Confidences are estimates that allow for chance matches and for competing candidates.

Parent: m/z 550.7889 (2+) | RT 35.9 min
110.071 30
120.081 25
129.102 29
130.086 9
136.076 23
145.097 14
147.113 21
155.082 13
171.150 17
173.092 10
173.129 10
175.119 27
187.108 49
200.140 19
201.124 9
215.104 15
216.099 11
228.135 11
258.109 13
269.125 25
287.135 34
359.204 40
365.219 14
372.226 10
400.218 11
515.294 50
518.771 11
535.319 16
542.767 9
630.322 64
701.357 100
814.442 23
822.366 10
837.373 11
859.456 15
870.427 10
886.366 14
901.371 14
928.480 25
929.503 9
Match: ATNLADGVPSR (very strong)
Modified residues: none
Chemical formula: C45H77N15O17
Theoretical neutral mass: 1099.5622 Da
Precursor mass error: +1.0 ppm
Intensity explained: 56%
Bond coverage: 7 of 10
Assigned peaks:
- y1, 175.119
- y3, 359.204
- y5, 515.294
- y6, 630.322
- y7, 701.357
- y8, 814.442
- y9, 928.480
- b2, 173.092
- b3, 287.135
- b4, 400.218
- b2-H2O, 155.082
- b3-H2O, 269.125
- a2, 145.097
- a4, 372.226
- NL-CO internal, 200.140
- TN internal, 216.099
- NL internal, 228.135

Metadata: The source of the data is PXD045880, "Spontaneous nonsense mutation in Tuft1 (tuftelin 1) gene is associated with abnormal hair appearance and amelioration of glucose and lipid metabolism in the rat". The sample is from Rattus norvegicus. The sample: strain: BXH6 recombinant inbred; material: liver; genotype: Tuft1 nonsense mutant. The digestion used trypsin. Mass spectrometer: Orbitrap Exploris 480. Fragmentation method: HCD.